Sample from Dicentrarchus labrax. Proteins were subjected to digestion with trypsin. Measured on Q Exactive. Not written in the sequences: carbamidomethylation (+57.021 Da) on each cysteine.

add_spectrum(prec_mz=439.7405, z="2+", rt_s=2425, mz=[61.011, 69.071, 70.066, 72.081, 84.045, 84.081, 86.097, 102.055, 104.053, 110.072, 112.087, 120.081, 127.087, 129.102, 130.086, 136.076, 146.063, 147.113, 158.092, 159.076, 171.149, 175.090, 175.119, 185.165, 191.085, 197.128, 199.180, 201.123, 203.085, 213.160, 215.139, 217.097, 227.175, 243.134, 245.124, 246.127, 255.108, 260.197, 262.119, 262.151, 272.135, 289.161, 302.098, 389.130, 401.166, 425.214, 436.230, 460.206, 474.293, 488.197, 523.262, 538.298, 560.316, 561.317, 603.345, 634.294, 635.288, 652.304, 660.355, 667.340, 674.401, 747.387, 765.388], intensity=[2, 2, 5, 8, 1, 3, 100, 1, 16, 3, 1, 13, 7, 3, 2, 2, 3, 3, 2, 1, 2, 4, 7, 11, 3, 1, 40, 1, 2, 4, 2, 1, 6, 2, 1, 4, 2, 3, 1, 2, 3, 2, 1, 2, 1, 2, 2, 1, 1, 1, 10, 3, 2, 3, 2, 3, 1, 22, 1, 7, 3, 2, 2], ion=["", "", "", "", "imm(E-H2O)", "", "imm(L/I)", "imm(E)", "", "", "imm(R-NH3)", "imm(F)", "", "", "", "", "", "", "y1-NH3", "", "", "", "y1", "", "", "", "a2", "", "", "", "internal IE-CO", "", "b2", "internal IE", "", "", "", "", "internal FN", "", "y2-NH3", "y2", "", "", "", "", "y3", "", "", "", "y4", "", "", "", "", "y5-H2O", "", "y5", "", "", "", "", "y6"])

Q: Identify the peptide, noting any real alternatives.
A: LIESFNR
Assignment confidence: 0.99

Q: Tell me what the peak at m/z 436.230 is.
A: For m/z 436.230, the assignment is y3: the last 3 residues (FNR), charge 1+.

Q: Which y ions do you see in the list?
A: y1, y2, y3, y4, y5 and y6.